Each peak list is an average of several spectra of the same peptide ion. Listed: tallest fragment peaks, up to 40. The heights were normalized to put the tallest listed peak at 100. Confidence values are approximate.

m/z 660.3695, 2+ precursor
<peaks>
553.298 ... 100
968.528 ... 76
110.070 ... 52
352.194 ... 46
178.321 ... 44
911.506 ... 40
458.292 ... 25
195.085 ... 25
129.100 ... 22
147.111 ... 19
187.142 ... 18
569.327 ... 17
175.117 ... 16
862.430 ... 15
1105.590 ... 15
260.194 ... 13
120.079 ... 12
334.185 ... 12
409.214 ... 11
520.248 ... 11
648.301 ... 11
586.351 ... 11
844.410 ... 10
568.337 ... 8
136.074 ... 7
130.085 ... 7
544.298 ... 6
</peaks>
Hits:
1. TLHGPLDQPTLK (0.99)
Modifications: none
Formula: C59H98N16O18
Matched intensity: 84%
Bonds covered: 7 of 11
Source protein: Erythronate-4-phosphate dehydrogenase (pdxB, P05459)
Location: 299-310
Organism: Escherichia coli
Residues whose order the peaks leave open: T1-L2, P5-D7, P9-T10
Peak annotations: 110.070: imm(H), 129.100: y1-H2O, 130.085: y1-NH3, 147.111: y1, 187.142: a2, 195.085: int HG, 260.194: y2, 334.185: b3-H2O, 352.194: b3, 409.214: b4, 458.292: y4, 544.298: y10-H2O++, 553.298: y10++, 568.337: y5-H2O, 569.327: y5-NH3, 586.351: y5, 844.410: b8-H2O, 862.430: b8, 911.506: y8, 968.528: y9, 1105.590: y10

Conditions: This sample is of Escherichia coli origin. Fragmentation type: HCD.